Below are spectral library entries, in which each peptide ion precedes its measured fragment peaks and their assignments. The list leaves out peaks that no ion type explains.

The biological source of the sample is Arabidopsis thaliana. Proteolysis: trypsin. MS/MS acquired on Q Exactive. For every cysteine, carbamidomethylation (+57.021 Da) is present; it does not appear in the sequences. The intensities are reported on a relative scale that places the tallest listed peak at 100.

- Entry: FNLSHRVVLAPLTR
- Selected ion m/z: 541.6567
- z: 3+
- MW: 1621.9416
mass/charge|Relative|Annotation
477.275|10.5|b8^2+
486.311|25.5|y4
512.837|8.3|y9^2+
557.352|13.6|y5
581.364|23.7|y10^2+
624.881|100.0|y11^2+
670.426|21.7|y6
681.425|89.5|y12^2+
738.443|84.0|y13^2+
//
Certainty: almost certain, 99%

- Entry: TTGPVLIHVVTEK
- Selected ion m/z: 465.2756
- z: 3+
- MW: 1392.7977
mass/charge|Relative|Annotation
356.707|43.5|y6^2+
567.849|65.4|y10^2+
575.340|44.7|y5
596.361|68.6|y11^2+
712.401|100.0|y6
825.483|81.9|y7
938.569|81.6|y8
//
Certainty: almost certain, 99%

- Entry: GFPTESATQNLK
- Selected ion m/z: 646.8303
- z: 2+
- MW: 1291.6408
mass/charge|Relative|Annotation
544.783|100.0|y10^2+
603.349|19.1|y5
674.391|13.7|y6
761.417|54.2|y7
890.459|84.3|y8
991.509|89.5|y9
1088.550|45.7|y10
//
Certainty: almost certain, 99%